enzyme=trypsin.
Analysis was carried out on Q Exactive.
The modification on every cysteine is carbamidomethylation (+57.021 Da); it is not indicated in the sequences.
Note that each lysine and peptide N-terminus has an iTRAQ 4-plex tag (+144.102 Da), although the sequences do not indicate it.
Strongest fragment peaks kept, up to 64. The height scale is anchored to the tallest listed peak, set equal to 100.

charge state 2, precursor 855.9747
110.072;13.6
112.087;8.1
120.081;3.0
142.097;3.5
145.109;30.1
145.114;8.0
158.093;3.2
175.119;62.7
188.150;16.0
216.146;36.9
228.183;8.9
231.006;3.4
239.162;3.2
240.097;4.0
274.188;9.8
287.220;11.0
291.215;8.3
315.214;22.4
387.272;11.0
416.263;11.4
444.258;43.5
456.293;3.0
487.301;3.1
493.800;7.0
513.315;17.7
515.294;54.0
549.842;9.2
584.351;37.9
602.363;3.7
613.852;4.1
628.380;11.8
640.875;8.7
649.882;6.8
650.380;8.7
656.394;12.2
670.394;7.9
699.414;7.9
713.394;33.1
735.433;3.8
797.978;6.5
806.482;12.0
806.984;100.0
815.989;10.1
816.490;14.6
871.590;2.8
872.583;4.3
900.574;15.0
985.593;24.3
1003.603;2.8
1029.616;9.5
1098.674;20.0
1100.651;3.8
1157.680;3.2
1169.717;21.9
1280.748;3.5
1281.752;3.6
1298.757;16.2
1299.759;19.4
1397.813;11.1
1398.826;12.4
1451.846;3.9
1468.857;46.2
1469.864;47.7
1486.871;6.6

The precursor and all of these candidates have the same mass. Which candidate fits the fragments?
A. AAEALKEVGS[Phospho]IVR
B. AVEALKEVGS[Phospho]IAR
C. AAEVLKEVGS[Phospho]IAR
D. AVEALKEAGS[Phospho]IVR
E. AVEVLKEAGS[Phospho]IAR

Result: D, AVEALKEAGS[Phospho]IVR.

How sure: almost certain, 99%
Assigned peaks:
| m/z | ion |
|---|---|
| 806.98 | p-H3PO4²⁺ |
| 175.12 | y1 |
| 515.29 | b4 |
| 444.26 | b3 |
| 584.35 | y6-H3PO4 |
| 216.15 | b1 |
| 713.39 | y7-H3PO4 |
| 145.11 | whole tag |
| 985.59 | y8-H3PO4 |
| 315.21 | b2 |
| 1169.72 | y10-H3PO4 |
| 1098.67 | y9-H3PO4 |
| 1299.76 | y11-H3PO4 13C |
| 513.32 | y5-H3PO4 |
| 1298.76 | y11-H3PO4 |
| 188.15 | a1 |
| 900.57 | b6 |
| 1398.83 | y12-H3PO4 13C |
| 628.38 | b5 |
| 416.26 | a3 |
| 1397.81 | y12-H3PO4 |
| 387.27 | y3 |
| 287.22 | a2 |
| 274.19 | y2 |
| 1029.62 | b7 |
| 549.84 | y9-H3PO4²⁺ |
| 650.38 | y11-H3PO4²⁺ 13C |
| 112.09 | R-NH3 immonium |
| 699.41 | y12-H3PO4²⁺ |
| 670.39 | b11-H3PO4²⁺ |
| 649.88 | y11-H3PO4²⁺ |
| 872.58 | a6 |
| 613.85 | b10-H3PO4²⁺ |
| 1100.65 | b8 |
| 158.09 | y1-NH3 |
| 1157.68 | b9 |
| 487.30 | a4 |
| 456.29 | y4-H3PO4 |